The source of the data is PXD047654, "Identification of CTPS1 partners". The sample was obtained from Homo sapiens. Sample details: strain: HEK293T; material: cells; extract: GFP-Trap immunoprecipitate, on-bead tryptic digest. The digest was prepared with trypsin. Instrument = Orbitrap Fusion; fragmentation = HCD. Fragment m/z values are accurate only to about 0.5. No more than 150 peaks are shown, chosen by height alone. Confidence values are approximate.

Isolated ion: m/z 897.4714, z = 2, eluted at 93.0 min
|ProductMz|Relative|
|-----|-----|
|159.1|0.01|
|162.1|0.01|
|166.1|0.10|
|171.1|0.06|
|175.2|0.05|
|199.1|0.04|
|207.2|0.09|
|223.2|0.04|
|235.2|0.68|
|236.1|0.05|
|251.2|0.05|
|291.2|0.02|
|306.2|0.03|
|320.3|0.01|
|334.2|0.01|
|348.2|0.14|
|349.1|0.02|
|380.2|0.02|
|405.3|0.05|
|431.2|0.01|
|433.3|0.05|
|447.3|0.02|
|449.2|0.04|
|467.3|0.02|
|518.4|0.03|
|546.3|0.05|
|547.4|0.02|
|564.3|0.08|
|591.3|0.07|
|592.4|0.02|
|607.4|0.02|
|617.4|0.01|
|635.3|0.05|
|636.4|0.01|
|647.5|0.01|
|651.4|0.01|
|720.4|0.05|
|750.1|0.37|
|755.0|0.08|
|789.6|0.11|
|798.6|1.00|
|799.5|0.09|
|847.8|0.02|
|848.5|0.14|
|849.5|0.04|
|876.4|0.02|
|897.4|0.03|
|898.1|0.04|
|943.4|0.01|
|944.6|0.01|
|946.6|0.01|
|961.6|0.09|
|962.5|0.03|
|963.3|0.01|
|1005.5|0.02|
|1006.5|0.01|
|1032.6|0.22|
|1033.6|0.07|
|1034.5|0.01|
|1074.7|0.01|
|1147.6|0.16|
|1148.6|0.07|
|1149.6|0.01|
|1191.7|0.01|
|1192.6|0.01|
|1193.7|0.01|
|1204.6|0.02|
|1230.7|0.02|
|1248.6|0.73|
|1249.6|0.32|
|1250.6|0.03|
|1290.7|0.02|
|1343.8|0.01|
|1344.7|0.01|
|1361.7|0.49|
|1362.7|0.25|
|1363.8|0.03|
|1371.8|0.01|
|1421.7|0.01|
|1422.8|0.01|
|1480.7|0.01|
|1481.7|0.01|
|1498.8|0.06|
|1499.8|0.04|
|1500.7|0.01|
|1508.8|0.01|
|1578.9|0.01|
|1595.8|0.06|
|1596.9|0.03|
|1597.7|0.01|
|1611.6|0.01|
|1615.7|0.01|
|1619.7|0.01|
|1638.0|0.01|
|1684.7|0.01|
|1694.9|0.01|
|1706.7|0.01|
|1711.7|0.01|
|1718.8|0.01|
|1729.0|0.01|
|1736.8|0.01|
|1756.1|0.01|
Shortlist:
1. VVPHITDAIQEWVMR (confidence 99%)
Calculated mass: 1792.9294 Da
Share of listed intensity explained: 69%
Measured neutral mass: 1792.928 Da
Order not fixed by the main ion series: W12-V13
Fragment ions:
y1 175.2
y2 306.2
y4 591.3
y5 720.4
y6 848.5
y7 961.6
y8 1032.6
y9 1147.6
y10 1248.6
y11 1361.7
y12 1498.8
y12 2+ 750.1
y13 1595.8
y13 2+ 798.6
b2 199.1
b4 433.3
b5 546.3
b10 1074.7
y13-H2O 2+ 789.6
a2 171.1
a5 518.4
b5 13C 547.4
y4 13C 592.4
y6 13C 849.5
y7 13C 962.5
y8 13C 1033.6
y9 13C 1148.6
y10 13C 1249.6
y11 13C 1362.7
y12 13C 1499.8
y13 13C 1596.9